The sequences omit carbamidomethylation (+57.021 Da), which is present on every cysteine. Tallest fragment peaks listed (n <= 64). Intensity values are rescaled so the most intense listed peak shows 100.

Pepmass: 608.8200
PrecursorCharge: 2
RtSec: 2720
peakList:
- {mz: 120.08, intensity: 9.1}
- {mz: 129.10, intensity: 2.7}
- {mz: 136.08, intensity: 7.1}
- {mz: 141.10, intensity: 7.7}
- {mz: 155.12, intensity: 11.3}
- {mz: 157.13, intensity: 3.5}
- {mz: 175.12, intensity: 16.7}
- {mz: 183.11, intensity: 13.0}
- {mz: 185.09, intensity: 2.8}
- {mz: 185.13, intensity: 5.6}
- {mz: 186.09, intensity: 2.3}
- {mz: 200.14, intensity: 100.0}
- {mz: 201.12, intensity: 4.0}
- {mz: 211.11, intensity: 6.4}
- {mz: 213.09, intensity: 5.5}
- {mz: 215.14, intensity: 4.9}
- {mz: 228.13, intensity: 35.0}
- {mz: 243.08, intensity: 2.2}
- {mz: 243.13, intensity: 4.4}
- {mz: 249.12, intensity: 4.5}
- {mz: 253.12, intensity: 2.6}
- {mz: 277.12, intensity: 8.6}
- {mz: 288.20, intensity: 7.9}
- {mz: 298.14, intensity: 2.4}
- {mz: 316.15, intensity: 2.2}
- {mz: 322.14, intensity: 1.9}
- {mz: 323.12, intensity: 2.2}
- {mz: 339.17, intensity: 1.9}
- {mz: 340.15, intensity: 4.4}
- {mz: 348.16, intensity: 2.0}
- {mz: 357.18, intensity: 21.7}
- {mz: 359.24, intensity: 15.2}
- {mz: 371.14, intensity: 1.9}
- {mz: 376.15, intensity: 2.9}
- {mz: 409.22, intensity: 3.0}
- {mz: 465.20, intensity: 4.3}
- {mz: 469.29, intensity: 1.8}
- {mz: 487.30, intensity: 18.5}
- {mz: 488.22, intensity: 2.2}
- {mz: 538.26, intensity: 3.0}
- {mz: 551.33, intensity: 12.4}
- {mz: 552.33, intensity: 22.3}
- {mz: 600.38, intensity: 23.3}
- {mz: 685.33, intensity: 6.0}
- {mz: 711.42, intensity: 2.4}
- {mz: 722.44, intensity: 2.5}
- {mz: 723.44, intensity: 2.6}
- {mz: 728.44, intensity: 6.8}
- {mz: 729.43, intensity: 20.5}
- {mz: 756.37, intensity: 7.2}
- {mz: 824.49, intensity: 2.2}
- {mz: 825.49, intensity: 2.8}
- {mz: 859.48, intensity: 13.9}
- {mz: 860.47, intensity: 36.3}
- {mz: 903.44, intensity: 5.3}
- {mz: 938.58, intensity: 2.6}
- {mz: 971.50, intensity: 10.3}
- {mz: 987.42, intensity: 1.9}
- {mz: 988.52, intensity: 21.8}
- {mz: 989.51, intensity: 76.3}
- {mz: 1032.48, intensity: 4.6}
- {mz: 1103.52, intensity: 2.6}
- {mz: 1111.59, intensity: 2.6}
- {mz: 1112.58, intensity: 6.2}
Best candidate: NIEMQ[+0.9840]LQAIR (confidence 99%)
Chemical formula: C51H89N15O17S | Backbone bonds with an ion: 8 of 9 | Residues the ladder does not order: N1-I2
Annotation: int. AI-CO (157.13) | y1 (175.12) | int. AI (185.13) | a2 (200.14) | b2-NH3 (211.11) | int. IE-CO (215.14) | b2 (228.13) | int. IE (243.13) | y2 (288.20) | b3-H2O (339.17) | b3-NH3 (340.15) | b3 (357.18) | y3 (359.24) | y4-H2O (469.29) | y4 (487.30) | b4 (488.22) | y5 (600.38) | y6 (729.43) | y7 (860.47) | y8-H2O (971.50) | y8 (989.51)

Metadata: Sample organism: Homo sapiens. Proteolytic enzyme: trypsin. Method used for fragmentation: HCD.